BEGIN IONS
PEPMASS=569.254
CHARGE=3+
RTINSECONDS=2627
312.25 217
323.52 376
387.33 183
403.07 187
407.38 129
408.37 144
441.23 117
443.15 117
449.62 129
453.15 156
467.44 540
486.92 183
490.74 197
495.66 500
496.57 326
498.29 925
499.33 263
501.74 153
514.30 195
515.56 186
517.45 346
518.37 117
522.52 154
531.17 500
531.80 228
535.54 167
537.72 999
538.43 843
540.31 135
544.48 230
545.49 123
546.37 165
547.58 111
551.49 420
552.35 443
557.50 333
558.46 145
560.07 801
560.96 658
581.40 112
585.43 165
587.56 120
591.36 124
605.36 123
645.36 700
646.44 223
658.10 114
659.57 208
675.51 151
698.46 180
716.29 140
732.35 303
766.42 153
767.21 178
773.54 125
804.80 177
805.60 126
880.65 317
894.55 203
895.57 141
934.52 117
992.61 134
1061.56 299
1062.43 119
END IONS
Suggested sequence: PYREEEEGAFGEHR
Conf.: 0.99
Mods: none; Monoisotopic mass: 1704.7492 Da; Share of listed intensity explained: 33%; Cleavages seen: 9 of 13; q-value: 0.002; From protein: Microtubule-associated protein 2 (Map2, P20357); Location: 49-62; Species: Mus musculus; Cleavage: one end was not made by the enzyme; Residues the ladder does not order: P1-E4
Matched peaks: {"312.25": "y2", "387.33": "y7(2+)", "441.23": "y3", "467.44": "b7(2+)", "486.92": "b8-H2O(2+)", "495.66": "b8(2+)", "498.29": "y4", "499.33": "y4 M+1", "531.17": "b9(2+)", "546.37": "b4", "645.36": "y5", "646.44": "y5 M+1", "675.51": "b5", "716.29": "y6", "766.42": "b13(2+)", "773.54": "y7", "1061.56": "b9", "1062.43": "b9 M+1"}

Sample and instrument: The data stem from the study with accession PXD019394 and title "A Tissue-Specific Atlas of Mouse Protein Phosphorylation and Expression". Taxonomy: Mus musculus. Digested with trypsin. Run on LTQ Orbitrap, fragmented with CID. Expect fragment mass errors of up to 0.5 m/z.